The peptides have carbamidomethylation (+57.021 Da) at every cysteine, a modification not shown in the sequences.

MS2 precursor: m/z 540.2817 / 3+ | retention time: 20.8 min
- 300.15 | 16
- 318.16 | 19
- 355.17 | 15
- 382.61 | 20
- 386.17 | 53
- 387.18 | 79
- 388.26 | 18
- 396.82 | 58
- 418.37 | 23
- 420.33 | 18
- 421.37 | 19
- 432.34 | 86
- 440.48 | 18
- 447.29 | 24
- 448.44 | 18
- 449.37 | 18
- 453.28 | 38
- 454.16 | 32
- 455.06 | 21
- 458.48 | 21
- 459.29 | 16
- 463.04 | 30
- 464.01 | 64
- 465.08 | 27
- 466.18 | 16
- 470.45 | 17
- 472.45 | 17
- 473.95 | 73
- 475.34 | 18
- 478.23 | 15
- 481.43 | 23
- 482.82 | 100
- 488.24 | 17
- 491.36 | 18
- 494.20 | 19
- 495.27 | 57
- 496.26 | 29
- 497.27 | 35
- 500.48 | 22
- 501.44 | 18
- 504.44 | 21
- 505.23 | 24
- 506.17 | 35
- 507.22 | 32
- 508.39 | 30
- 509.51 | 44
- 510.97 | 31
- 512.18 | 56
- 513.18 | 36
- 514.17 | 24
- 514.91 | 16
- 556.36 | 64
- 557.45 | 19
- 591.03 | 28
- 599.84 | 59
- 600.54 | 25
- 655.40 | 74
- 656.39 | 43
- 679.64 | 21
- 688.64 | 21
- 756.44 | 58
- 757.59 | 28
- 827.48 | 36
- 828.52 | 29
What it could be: {"(ac)-SYKPHHATVPTNPK": "confident, 98%"}
PTMs: acetylation on the N-terminus | Formula: C73H111N21O21 | Theoretical neutral mass: 1617.8263 Da | Precursor error: -1.9 ppm | Backbone bonds with an ion: 7 of 13 | Species: Trypanosoma cruzi | Order not shown by the fragments: S1-K3, P4-H6, T11-N12, P13-K14
Assignments: 459.29: y(4), 556.36: y(5), 655.40: y(6), 756.44: y(7), 827.48: y(8), 599.84: y(11)²⁺, 396.82: b(6)²⁺, 432.34: b(7)²⁺, 688.64: b(12)²⁺, 421.37: b(3) or b(11)³⁺, 482.82: y(9)²⁺ or b(8)²⁺, 557.45: y(5)+i, 757.59: y(7)+i

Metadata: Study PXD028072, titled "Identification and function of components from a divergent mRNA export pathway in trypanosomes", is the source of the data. The material is from Trypanosoma cruzi Dm28c. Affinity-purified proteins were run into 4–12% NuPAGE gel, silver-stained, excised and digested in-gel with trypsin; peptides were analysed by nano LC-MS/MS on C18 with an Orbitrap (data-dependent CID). The sample: strain: Dm28c; genotype: wild type. Digestion of the proteins employed trypsin. The instrument was LTQ Orbitrap XL ETD. Fragment masses are of low resolution, good to about 0.5 m/z.